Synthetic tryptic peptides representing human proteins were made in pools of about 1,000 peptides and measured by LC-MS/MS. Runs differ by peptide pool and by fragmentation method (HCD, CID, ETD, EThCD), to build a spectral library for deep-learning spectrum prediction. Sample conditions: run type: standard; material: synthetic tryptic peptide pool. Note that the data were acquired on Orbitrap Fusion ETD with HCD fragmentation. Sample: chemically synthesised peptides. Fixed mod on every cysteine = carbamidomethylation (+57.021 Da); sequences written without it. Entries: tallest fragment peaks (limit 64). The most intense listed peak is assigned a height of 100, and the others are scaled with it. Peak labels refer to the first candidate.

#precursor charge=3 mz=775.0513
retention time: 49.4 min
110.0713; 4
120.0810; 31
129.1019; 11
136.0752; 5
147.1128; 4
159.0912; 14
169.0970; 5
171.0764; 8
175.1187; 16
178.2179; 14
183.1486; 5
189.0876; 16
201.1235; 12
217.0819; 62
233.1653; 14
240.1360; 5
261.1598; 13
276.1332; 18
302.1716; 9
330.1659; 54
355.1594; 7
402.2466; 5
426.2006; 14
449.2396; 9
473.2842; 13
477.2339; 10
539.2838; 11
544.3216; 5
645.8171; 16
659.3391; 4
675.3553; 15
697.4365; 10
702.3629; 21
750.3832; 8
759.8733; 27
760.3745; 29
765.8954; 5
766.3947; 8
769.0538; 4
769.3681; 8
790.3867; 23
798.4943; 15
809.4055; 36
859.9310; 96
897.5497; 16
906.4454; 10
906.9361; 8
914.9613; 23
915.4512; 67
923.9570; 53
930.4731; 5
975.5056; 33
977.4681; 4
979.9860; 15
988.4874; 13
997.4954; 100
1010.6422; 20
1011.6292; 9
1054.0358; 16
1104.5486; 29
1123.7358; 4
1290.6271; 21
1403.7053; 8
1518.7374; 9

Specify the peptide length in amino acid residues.
It has 20 residues.

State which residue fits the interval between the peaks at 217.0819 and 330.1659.
Delta = 113.0840; match: leucine or isoleucine (L/I) (residue mass 113.0841).

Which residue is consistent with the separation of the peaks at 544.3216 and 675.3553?
The peaks are 131.0337 apart, matching methionine (M) with residue mass 131.0405.

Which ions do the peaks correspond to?
175.1187: y1+
402.2466: y3+
473.2842: y4+
544.3216: y5+
675.3553: y6+
790.3867: y7+
975.5056: y9+
1104.5486: y10+
1290.6271: y11+
645.8171: y11++
1403.7053: y12+
702.3629: y12++
1518.7374: y13+
759.8733: y13++
809.4055: y14++
859.9310: y15++
923.9570: y16++
997.4954: y17++
1054.0358: y18++
217.0819: b2+
330.1659: b3+
477.2339: b4+
914.9613: y16-H2O++
915.4512: y16-NH3++
988.4874: y17-H2O++
189.0876: a2+
302.1716: a3+
449.2396: a4+
769.0538: precursor-H2O+++
201.1235: int(TV)
233.1653: int(IF-CO)
261.1598: int(IF)
276.1332: int(FQ)
120.0810: immonium F
159.0912: immonium W
760.3745: y13++ isotope

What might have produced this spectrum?
TDIFQTVDLWEGKDMAAVQR
Reliability: firm
Other candidates: none

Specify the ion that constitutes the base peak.
That's y17++ at m/z 997.4954, in other words the last 17 residues (FQTVDLWEGKDMAAVQR), charge 2+.